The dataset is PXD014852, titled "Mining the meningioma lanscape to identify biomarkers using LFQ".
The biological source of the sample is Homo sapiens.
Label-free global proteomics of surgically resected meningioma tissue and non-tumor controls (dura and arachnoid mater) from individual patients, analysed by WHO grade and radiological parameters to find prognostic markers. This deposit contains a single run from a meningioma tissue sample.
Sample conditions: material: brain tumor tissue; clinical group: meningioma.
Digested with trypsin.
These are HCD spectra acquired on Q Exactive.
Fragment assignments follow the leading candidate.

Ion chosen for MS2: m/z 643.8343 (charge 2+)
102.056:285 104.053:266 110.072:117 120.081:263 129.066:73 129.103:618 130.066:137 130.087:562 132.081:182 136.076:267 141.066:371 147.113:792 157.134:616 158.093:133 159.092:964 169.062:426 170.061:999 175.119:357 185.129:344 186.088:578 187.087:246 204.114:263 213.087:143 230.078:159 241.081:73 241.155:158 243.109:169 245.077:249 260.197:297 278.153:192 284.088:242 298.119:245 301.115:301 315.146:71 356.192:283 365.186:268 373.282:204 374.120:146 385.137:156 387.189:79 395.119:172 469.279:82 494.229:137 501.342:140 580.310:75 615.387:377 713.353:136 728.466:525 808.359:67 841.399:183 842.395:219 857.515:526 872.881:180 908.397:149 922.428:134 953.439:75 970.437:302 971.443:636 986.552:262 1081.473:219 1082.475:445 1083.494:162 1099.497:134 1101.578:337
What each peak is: y1 +K (147.11) | y2 +L (260.20) | y3 +L (373.28) | y4 +Q (501.34) | y5 +N (615.39) | y6 +L (728.47) | y7 +E (857.52) | y8 +E (986.55) | y9 +D (1101.58) | b2 +AN (186.09) | b3 +D (301.12) | y1-18 (129.10) | y1-17 (130.09) | b2-17 (169.06) | b3-17 (284.09) | a2 (158.09) | internal-LNQ (356.19) | internal-DEE (374.12) | internal-LNQL (469.28) | Imm-E (102.06)
Likeliest peptide: ANDEELNQLLK - 99%
Modified residues: none; Chemical formula: C54H91N15O21; Precursor error: +2.1 ppm; Backbone bonds with an ion: 9 of 10; Observed mass: 1285.654 Da; Order not fixed by the main ion series: A1-N2